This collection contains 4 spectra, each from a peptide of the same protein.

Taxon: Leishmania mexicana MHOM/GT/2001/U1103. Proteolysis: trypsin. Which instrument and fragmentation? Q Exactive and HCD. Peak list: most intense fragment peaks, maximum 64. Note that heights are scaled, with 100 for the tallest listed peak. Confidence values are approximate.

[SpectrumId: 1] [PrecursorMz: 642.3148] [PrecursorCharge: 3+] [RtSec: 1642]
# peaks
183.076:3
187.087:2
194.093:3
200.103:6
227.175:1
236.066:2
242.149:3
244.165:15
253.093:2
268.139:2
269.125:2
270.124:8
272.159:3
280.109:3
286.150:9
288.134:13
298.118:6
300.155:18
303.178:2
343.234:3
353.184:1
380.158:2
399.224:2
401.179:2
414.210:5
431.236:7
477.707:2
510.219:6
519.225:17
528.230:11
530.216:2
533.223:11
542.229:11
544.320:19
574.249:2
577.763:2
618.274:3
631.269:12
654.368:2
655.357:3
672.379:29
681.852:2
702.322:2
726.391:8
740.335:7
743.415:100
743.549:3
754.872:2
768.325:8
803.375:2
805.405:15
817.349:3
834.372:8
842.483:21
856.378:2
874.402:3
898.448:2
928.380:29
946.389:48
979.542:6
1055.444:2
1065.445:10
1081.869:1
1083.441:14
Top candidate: EWTEREDHVAQLQQR (near certain, 99%)
Annotated peaks: 200.103 is int AQ, 242.149 is int QL, 253.093 is int DH, 286.150 is y2-NH3, 288.134 is a2, 298.118 is b2-H2O, 303.178 is y2, 401.179 is int RED, 414.210 is y3-NH3, 431.236 is y3, 530.216 is int ERED, 533.223 is b8-H2O 2+, 542.229 is b8 2+, 544.320 is y4, 618.274 is b10-H2O 2+, 655.357 is y5-NH3, 672.379 is y5, 681.852 is y11-NH3 2+, 702.322 is b5, 726.391 is y6-NH3, 743.415 is y6, 803.375 is b13-NH3 2+, 805.405 is y13 2+, 842.483 is y7, 898.448 is y14 2+, 928.380 is b7-H2O, 946.389 is b7, 979.542 is y8, 1065.445 is b8-H2O, 1083.441 is b8

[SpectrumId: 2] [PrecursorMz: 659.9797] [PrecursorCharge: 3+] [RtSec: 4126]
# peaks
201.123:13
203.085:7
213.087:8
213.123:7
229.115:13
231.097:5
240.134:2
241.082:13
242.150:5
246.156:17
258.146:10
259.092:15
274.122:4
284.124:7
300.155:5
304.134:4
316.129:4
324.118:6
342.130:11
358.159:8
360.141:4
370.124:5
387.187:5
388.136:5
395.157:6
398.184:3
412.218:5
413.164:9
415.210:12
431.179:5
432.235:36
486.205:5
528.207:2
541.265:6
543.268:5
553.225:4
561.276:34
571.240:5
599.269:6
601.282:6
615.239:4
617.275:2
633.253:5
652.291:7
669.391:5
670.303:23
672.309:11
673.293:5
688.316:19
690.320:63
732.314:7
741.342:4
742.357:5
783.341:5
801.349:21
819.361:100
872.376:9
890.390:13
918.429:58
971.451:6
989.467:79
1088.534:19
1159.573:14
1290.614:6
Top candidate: SAVEETAMAVAVEEEWAR (near certain, 99%)
Annotated peaks: 203.085 is int AM, 213.087 is int ET-H2O, 231.097 is int ET, 240.134 is b3-H2O, 241.082 is int EE-H2O, 242.150 is int AVA, 246.156 is y2, 258.146 is b3, 259.092 is int EE, 274.122 is int AMA, 300.155 is int AVE, 304.134 is int TAM, 316.129 is int EW, 342.130 is int EET-H2O, 358.159 is int VEE, 360.141 is int EET, 370.124 is int EEE-H2O, 387.187 is b4, 388.136 is int EEE, 415.210 is y3-NH3, 431.179 is int EETA, 432.235 is y3, 543.268 is y4-H2O, 561.276 is y4, 599.269 is b6-H2O, 617.275 is b6, 670.303 is b7-H2O, 672.309 is y5-H2O, 673.293 is y5-NH3, 688.316 is b7, 690.320 is y5, 801.349 is b8-H2O, 819.361 is b8, 872.376 is b9-H2O, 890.390 is b9, 918.429 is y7, 971.451 is b10-H2O, 989.467 is b10, 1088.534 is y9, 1159.573 is b12, 1290.614 is y11

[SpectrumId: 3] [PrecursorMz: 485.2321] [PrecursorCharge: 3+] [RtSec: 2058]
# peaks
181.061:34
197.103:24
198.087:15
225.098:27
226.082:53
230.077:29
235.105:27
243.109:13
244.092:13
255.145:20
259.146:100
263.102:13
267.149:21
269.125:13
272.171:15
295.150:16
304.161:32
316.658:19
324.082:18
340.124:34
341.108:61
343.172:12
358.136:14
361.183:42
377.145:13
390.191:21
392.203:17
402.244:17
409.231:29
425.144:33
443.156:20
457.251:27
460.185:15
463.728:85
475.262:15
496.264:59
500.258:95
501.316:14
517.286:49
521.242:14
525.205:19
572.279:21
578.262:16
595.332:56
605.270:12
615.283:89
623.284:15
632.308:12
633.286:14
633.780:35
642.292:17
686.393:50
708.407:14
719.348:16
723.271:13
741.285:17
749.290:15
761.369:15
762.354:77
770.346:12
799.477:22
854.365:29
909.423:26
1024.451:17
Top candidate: AVQNDFFDGRER (near certain, 99%)
Annotated peaks: 230.077 is int ND, 243.109 is int QN, 259.146 is y4 2+, 263.102 is int DF, 304.161 is y2, 316.658 is y5 2+, 343.172 is int GRE, 358.136 is int QND, 377.145 is int NDF, 390.191 is y6 2+, 463.728 is y7 2+, 500.258 is y4-NH3, 517.286 is y4, 521.242 is y8 2+, 578.262 is y9 2+, 615.283 is y5-NH3, 632.308 is y5, 633.286 is y10-H2O 2+, 633.780 is y10-NH3 2+, 642.292 is y10 2+, 761.369 is y6-H2O, 762.354 is y6-NH3, 909.423 is y7-NH3, 1024.451 is y8-NH3
Likely also present: VALGQVGAVR (2+), giving 402.244 is y4, 501.316 is y5, 686.393 is y7, 799.477 is y8

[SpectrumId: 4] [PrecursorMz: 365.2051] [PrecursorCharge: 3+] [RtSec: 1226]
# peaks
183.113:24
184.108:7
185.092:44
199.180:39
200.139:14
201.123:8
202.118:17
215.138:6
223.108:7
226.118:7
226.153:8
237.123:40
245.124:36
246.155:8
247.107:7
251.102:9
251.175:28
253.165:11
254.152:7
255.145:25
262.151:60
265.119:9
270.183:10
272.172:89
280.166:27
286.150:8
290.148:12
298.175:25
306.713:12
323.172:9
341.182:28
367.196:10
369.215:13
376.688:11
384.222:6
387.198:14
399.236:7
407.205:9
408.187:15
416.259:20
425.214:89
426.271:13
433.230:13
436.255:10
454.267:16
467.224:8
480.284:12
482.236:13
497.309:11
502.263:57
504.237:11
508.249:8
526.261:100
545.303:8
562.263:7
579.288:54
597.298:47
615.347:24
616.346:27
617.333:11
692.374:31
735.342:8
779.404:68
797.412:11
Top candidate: AKPSIATYSR (near certain, 99%)
Annotated peaks: 183.113 is b2-NH3, 185.092 is int PS, 200.139 is b2, 201.123 is int SI, 223.108 is int YS-CO, 226.153 is int KP, 237.123 is int TY-CO, 245.124 is y2-NH3, 247.107 is int TY-H2O, 251.102 is int YS, 262.151 is y2, 265.119 is int TY, 280.166 is b3-NH3, 290.148 is y5-H2O 2+, 298.175 is int PSI, 367.196 is b4-NH3, 369.215 is int PSIA, 384.222 is b4, 407.205 is y3-H2O, 408.187 is y3-NH3, 425.214 is y3, 426.271 is int KPSI, 480.284 is b5-NH3, 497.309 is b5, 508.249 is y4-H2O, 526.261 is y4, 579.288 is y5-H2O, 597.298 is y5, 692.374 is y6-H2O, 779.404 is y7-H2O, 797.412 is y7

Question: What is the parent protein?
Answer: Cilia- and flagella-associated protein 91 (LMXM_32_2220, E9B461).

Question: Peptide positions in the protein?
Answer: EWTEREDHVAQLQQR (247-261), AKPSIATYSR (361-370), AVQNDFFDGRER (532-543), SAVEETAMAVAVEEEWAR (670-687).

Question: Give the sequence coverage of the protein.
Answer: Sequence coverage: 55/755 residues, 7%.